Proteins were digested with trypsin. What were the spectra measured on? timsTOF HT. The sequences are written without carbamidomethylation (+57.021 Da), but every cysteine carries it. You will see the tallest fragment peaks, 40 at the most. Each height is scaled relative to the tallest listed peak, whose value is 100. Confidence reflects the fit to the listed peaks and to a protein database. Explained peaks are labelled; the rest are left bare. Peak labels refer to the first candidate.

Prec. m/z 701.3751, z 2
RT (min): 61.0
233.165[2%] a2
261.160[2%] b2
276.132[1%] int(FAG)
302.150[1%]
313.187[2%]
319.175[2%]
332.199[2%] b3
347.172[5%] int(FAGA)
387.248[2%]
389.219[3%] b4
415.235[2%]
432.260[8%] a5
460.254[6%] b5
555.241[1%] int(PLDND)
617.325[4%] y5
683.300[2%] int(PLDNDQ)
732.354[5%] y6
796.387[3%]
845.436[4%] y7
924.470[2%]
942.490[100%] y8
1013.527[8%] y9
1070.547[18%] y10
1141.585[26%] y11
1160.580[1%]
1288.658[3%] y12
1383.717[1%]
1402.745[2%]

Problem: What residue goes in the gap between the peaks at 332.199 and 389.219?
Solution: A difference of 57.020 is observed; it matches glycine (G), residue mass 57.021.

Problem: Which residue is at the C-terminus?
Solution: Lysine (K)

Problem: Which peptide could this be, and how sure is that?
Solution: LFAGAPLDNDQIK 0.99

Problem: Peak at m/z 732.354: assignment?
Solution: m/z 732.354 represents y6, namely the last 6 residues (DNDQIK), charge 1+.

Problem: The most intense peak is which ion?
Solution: The annotation at m/z 942.490 is y8, which stands for the last 8 residues (PLDNDQIK), charge 1+.